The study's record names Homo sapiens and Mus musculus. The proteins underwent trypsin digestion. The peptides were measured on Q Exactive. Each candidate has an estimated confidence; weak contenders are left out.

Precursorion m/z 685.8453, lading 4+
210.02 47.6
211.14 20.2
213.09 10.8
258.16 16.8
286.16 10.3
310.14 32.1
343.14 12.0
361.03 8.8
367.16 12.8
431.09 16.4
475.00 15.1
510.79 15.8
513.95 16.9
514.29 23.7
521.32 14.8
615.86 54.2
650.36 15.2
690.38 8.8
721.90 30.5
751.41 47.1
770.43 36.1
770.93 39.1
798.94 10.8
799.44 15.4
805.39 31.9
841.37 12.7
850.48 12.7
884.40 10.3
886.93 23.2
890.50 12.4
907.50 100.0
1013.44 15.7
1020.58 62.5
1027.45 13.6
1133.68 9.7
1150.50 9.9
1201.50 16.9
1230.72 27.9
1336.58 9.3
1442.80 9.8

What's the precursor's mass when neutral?
First m/z − 1.00728, then × 4: 2739.352 Da.

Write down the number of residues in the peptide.
Length: 24 residues.

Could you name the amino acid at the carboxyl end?
R = arginine.

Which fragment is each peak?
m/z 521.32: y4+
m/z 650.36: y5+
m/z 751.41: y6+
m/z 850.48: y7+
m/z 907.50: y8+
m/z 1020.58: y9+
m/z 510.79: y9++
m/z 1133.68: y10+
m/z 1230.72: y11+
m/z 615.86: y11++
m/z 1442.80: y13+
m/z 721.90: y13++
m/z 770.43: y14++
m/z 513.95: y14+++
m/z 798.94: y15++
m/z 884.40: b7+
m/z 1013.44: b8+
m/z 1201.50: b10+
m/z 343.14: b3-H2O+
m/z 211.14: internal PI
m/z 213.09: internal PD
m/z 310.14: internal PPD
m/z 367.16: internal GPPD
m/z 514.29: y14+++ iso1
m/z 770.93: y14++ iso1
m/z 799.44: y15++ iso1

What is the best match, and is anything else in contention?
SSWWTHVEMGPPDPILGVTEAFKR 99%

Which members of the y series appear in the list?
y4, y5, y6, y7, y8, y9, y10, y11, y13, y14 and y15.

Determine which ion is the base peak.
m/z 907.50, ion y8+, the last 8 residues (GVTEAFKR), charge 1+.